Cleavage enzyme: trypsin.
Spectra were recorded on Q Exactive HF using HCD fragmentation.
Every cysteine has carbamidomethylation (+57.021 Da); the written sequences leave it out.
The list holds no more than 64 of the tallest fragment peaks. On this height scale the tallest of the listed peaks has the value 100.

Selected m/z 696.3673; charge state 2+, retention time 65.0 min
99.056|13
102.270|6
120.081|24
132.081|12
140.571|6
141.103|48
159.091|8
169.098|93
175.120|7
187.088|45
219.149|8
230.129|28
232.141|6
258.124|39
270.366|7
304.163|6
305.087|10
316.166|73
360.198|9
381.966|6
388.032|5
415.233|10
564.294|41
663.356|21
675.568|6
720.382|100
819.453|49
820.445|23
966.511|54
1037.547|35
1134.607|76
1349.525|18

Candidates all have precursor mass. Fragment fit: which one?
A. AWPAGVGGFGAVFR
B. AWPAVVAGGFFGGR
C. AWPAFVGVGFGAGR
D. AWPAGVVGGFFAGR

C, sequence AWPAFVGVGFGAGR. Count of matched b and y ions: 5 for A, 6 for B, 11 for C and 6 for D.

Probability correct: 0.99
Fragment annotation:
| m/z | ion |
|---|---|
| 175.120 | y_1 |
| 232.141 | y_2 |
| 360.198 | y_4 |
| 564.294 | y_6 |
| 663.356 | y_7 |
| 720.382 | y_8 |
| 819.453 | y_9 |
| 966.511 | y_10 |
| 1037.547 | y_11 |
| 1134.607 | y_12 |
| 258.124 | b_2 |
| 230.129 | a_2 |
| 141.103 | internal PA-CO |
| 169.098 | internal PA |
| 304.163 | internal FVG |
| 316.166 | internal PAF |
| 415.233 | internal PAFV |
| 120.081 | imm. F |
| 159.091 | imm. W |